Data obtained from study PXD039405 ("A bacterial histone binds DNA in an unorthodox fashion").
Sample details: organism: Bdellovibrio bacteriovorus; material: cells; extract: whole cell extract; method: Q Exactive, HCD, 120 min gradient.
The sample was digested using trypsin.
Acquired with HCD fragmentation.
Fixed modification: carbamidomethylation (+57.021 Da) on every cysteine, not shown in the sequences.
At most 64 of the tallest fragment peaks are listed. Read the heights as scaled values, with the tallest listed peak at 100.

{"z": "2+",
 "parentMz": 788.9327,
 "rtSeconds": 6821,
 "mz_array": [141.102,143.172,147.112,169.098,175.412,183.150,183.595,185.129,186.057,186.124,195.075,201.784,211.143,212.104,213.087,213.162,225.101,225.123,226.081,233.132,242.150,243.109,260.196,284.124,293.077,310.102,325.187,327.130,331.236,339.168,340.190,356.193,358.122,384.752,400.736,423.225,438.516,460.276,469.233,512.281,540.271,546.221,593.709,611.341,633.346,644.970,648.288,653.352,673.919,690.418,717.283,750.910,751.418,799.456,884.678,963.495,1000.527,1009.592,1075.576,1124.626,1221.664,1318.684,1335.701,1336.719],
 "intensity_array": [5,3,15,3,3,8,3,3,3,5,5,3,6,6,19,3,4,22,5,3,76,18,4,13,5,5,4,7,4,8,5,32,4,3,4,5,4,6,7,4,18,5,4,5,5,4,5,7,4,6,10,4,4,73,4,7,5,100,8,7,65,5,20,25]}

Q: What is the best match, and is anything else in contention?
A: IQNPDPLPLEEAIK, 99%

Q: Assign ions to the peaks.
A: 147.112 y1, 183.150 int. PL-CO, 185.129 int. AI, 211.143 int. PL, 212.104 int. NP, 213.087 int. PD, 225.123 b2-NH3, 242.150 b2, 243.109 int. QN, 260.196 y2, 327.130 int. NPD, 331.236 y3, 339.168 b3-NH3, 356.193 b3, 423.225 int. PDPL, 460.276 y4, 611.341 y11++, 653.352 int. PLEEAI, 799.456 y7, 1009.592 y9, 1124.626 y10, 1221.664 y11, 1318.684 y12-NH3, 1335.701 y12

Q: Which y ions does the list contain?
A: y1, y2, y3, y4, y7, y9, y10, y11 and y12.

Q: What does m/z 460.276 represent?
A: m/z 460.276: y4, the last 4 residues (EAIK), charge 1+.